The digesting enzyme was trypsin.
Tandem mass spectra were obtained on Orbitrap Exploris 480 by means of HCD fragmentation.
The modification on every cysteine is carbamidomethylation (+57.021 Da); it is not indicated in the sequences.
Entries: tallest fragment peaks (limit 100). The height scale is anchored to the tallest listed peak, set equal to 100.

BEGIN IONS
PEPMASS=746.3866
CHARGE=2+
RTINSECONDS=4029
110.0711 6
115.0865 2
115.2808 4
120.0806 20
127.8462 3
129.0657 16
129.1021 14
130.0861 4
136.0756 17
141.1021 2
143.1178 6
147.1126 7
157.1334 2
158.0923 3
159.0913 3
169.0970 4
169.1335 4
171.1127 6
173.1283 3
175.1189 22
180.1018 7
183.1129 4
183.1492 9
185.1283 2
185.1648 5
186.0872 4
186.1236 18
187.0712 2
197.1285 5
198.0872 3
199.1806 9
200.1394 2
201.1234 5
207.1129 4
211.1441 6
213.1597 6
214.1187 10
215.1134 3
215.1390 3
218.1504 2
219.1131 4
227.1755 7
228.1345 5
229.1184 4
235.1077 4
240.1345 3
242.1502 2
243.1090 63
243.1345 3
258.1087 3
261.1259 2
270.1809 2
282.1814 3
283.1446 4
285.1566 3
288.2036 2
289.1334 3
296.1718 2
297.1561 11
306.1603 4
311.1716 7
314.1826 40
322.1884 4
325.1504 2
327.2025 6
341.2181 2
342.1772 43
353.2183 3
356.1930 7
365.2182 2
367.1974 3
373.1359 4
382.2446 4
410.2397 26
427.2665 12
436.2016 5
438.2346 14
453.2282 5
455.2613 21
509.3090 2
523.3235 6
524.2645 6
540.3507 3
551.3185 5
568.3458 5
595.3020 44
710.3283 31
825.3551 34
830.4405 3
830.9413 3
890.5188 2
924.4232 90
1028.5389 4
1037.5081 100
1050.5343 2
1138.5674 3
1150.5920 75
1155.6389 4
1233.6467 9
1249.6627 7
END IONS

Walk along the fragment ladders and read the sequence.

Neutral mass 1490.759 Da (precursor m/z 746.3866, 2+).

Starting from water plus a proton (19.018), the y series reads from the C-terminus:
y1 175.1189: +156.1011 = R
y2 306.1603: +131.0414 = M
y3 453.2282: +147.0679 = F
y4 524.2645: +71.0363 = A
y5 595.3020: +71.0375 = A
y6 710.3283: +115.0263 = D
y7 825.3551: +115.0268 = D
y8 924.4232: +99.0681 = V
y9 1037.5081: +113.0849 = L/I
y10 1150.5920: +113.0839 = L/I
y11 1249.6627: +99.0707 = V
How far from the last y ion to MH+? 242.10 = a mass that would fit N + Q

b series, N-terminal residue first, counted from a proton (1.007):
b ion 129.0657: +128.0584 = a mass that would fit Q, or A + G
b ion 243.1090: +114.0433 = N
b ion 342.1772: +99.0682 = V
b ion 455.2613: +113.0841 = L/I
b ion 568.3458: +113.0845 = L/I

What the steps support is [128.0584 Da]NVLLVDDAAFMR; they leave the rest open. L stands for leucine or isoleucine, which have the same mass.

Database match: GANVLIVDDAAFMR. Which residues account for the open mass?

128.0584 = GA (calculated 128.059)
Whole peptide: calculated 1490.755 Da, measured 1490.759.

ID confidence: 99%
Peaks accounted for: y1 (175.1189); y2 (306.1603); y3 (453.2282); y4 (524.2645); y5 (595.3020); y6 (710.3283); y7 (825.3551); y8 (924.4232); y9 (1037.5081); y10 (1150.5920); y11 (1249.6627); b2 (129.0657); b3 (243.1090); b4 (342.1772); b5 (455.2613); b6 (568.3458); y1-17 (158.0923); y2-17 (289.1334); y3-17 (436.2016); b4-17 (325.1504); b5-17 (438.2346); b6-17 (551.3185); a3 (215.1134); a4 (314.1826); a5 (427.2665); a6 (540.3507); internal VL-28 (185.1648); internal AN (186.0872); internal NV-28 (186.1236); internal DA (187.0712); internal LI-28 (199.1806); internal VL (213.1597); internal NV (214.1187); internal AF (219.1131); internal LI (227.1755); internal DAA (258.1087); internal ANV (285.1566); internal NVL (327.2025); internal DDAA (373.1359); Imm-F (120.0806)